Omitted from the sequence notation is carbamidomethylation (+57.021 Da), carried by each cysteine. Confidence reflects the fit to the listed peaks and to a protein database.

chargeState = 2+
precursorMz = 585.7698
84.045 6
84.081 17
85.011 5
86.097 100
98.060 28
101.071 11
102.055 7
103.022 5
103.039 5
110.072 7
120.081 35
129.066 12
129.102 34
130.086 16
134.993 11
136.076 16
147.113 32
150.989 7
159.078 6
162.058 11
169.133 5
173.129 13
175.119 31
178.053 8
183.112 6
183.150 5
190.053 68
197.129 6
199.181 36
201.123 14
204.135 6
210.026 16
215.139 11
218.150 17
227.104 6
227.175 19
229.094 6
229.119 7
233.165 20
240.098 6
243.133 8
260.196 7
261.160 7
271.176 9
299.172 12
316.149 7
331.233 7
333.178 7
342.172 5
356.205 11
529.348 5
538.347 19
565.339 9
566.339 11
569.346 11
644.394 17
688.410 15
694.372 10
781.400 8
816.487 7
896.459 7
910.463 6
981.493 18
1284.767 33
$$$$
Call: (+42.01)-M(+15.99)DDSVSFIAK
How sure: firm, 99%
Competing matches: nothing close
PTMs: acetylation on the N-terminus and oxidation on M1
Elemental formula: C50H79N11O19S
Calculated monoisotopic mass: 1169.5274 Da
Backbone bonds with an ion: 5 of 9
Protein match: Valine/tyrosine/tryptophan amino-acid permease 1 (TAT1, P38085)
Taxon: Saccharomyces cerevisiae
Observed mass: 1169.525 Da
Order not shown by the fragments: D2-V5, S6-F7
Assigned peaks: 84.081: immonium K-NH3; 86.097: immonium L/I; 120.081: immonium F; 129.102: y1-H2O+; 130.086: y1-NH3+; 147.113: y1+; 162.058: a1+; 190.053: b1+; 201.123: y2-NH3+; 218.150: y2+; 331.233: y3+; 565.339: y5+; 981.493: y9+

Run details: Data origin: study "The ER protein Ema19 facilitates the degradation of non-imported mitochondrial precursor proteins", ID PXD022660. The study covers Chlamydomonas reinhardtii and Saccharomyces cerevisiae. Sample details: material: cell lysate; medium: full medium with 2% glucose; extract: GFP-Trap co-immunoprecipitation, on-bead tryptic digest. Cleaved with trypsin. Instrument used: Q Exactive HF. Where isotope peaks gave a fragment's charge, it was converted to its singly charged m/z.